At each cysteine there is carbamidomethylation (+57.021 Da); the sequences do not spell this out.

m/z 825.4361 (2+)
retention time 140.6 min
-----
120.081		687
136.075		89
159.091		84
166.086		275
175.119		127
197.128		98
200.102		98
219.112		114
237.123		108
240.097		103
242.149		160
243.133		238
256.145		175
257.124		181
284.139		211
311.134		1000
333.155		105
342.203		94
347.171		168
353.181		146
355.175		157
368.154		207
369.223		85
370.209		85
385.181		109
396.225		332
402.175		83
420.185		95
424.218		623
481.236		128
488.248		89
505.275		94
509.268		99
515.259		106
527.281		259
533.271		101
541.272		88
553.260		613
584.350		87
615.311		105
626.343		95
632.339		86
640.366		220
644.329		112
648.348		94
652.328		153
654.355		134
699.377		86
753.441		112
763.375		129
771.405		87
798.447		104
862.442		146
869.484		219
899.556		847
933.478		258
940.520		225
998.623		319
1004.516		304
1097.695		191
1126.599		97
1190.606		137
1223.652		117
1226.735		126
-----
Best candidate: FANSLVGVQQQLQAF
Probability: 98%
Calculated mass: 1648.8573 Da | Error: +0.2 ppm | Bonds covered: 8 of 14 | From protein: Spectrin beta chain, non-erythrocytic 1 (Sptbn1, Q62261) | Protein's organism: Mus musculus | Measured neutral mass: 1648.858 Da | Cleavage: one end was not made by the enzyme | Residues the ladder does not order: F1-A2, G7-V8, Q9-Q13
Assigned peaks:
  120.081 imm. F
  166.086 y1
  347.171 y3-H2O
  862.442 y7
  219.112 b2
  237.123 y2
  515.259 b5-H2O
  615.311 b6-NH3
  333.155 b3
  533.271 b5
  420.185 b4
  505.275 a5
  771.405 b8-NH3
  632.339 b6
  402.175 b4-H2O

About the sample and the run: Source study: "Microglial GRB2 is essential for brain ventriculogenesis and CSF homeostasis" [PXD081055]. Source organism: Mus musculus. The protease here was trypsin. Spectra from Q Exactive Plus, fragmentation method HCD.